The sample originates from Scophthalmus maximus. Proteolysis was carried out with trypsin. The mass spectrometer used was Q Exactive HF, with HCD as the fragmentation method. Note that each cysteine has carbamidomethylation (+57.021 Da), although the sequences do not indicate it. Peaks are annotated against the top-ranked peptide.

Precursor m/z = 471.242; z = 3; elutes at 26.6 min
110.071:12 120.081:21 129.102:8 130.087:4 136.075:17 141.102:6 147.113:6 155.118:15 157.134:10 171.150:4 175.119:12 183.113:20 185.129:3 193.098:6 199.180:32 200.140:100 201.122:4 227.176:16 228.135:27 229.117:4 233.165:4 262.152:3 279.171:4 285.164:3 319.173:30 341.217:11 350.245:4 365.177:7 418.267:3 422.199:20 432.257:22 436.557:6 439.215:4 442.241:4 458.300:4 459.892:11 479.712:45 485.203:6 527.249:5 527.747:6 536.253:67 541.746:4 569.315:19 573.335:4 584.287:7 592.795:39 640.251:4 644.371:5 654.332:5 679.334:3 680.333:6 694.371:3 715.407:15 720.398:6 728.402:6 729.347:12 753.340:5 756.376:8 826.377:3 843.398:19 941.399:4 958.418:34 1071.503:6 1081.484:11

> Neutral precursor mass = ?
Using (m/z − 1.00728) × 3, the mass is 1410.704 Da.

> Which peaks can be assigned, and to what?
  175.119 y1
  262.152 y2
  319.173 y3
  432.257 y4
  569.315 y5
  285.164 y5^2
  729.347 y6
  365.177 y6^2
  422.199 y7^2
  958.418 y8
  479.712 y8^2
  1071.503 y9
  536.253 y9^2
  592.795 y10^2
  228.135 b2
  341.217 b3
  843.398 b7
  941.399 y8-17
  527.249 y9-18^2
  584.287 y10-17^2
  826.377 b7-17
  200.140 a2
  199.180 internal LL-28
  201.122 internal LD-28
  227.176 internal LL
  229.117 internal LD
  110.071 H immonium
  527.747 y9-18^2 iso1

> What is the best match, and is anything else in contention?
NLLLDNCHLGSR
Certainty: very high
Could also be: none close

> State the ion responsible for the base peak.
The peak at m/z 200.140 is assigned to a2, which represents the first 2 residues (NL), charge 1+, minus CO.

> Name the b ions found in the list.
b2, b3 and b7.

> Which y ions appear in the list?
y1, y2, y3, y4, y5, y6, y7, y8, y9 and y10.